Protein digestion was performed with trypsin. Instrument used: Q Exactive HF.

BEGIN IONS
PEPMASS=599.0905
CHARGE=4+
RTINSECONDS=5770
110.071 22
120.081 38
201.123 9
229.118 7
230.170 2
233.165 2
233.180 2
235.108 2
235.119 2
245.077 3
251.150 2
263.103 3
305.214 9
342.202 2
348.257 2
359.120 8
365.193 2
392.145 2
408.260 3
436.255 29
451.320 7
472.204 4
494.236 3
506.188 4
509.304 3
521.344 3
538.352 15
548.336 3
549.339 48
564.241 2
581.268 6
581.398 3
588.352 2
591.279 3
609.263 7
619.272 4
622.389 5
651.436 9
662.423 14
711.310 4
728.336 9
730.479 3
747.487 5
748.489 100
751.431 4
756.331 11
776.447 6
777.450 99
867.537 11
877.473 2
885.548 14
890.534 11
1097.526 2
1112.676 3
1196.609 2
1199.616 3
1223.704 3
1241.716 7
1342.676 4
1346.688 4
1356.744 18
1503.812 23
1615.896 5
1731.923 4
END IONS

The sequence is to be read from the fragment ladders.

A neutral mass of 2392.333 Da follows from the precursor at m/z 599.0905 with charge 4+.

The y-ion series, read from the C-terminus, with a start of 19.018 (water plus a proton):
y1 451.320: +432.302 = K(+304.21)
y2 538.352: +87.032 = S
y3 651.436: +113.084 = L/I
y4 748.489: +97.053 = P
y5 885.548: +137.059 = H
y7 1112.676: +227.128 = maybe A + R, or L/I + N, or Q + V; order not shown
y8 1241.716: +129.040 = E
y9 1356.744: +115.028 = D
y10 1503.812: +147.068 = F
y12 1731.923: +228.111 = maybe D + L/I, or E + V, or M + P; order not shown
Delta (MH+ - last y): 661.42 = a gap (residues unknown)

Beginning at a proton (1.007), read the b ions from the N-terminus:
b1 436.255: +435.248 = M with the terminal +304.21
b2 549.339: +113.084 = L/I
b3 662.423: +113.084 = L/I
b4 777.450: +115.027 = D
b5 890.534: +113.084 = L/I

Putting the steps together: (+304.21)-MLLDLFDE{227.128}HPLSK(+304.21). This is not a full sequence. L stands for leucine or isoleucine, which have the same mass.

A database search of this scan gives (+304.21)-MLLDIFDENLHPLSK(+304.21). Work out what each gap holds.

Gap 227.128 -> NL (227.127)
Calculated mass 2392.332 Da; observed 2392.333 Da.

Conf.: confident, 99%
Peaks accounted for:
y1: 451.320
y2: 538.352
y3: 651.436
y4: 748.489
y5: 885.548
y7: 1112.676
y8: 1241.716
y9: 1356.744
y10: 1503.812
y12: 1731.923
b1: 436.255
b2: 549.339
b3: 662.423
b4: 777.450
b5: 890.534
y4-H2O: 730.479
y5-H2O: 867.537
y8-H2O: 1223.704
a1: 408.260
a2: 521.344
int(LS): 201.123
int(LD): 229.118
int(FD-CO): 235.108
int(HP): 235.119
int(DE): 245.077
int(LH): 251.150
int(FD): 263.103
int(LLD): 342.202
int(DEN): 359.120
int(NLH): 365.193
int(FDE): 392.145
int(DENL): 472.204
int(ENLH): 494.236
int(FDEN): 506.188
imm H: 110.071
imm F: 120.081
whole tag: 305.214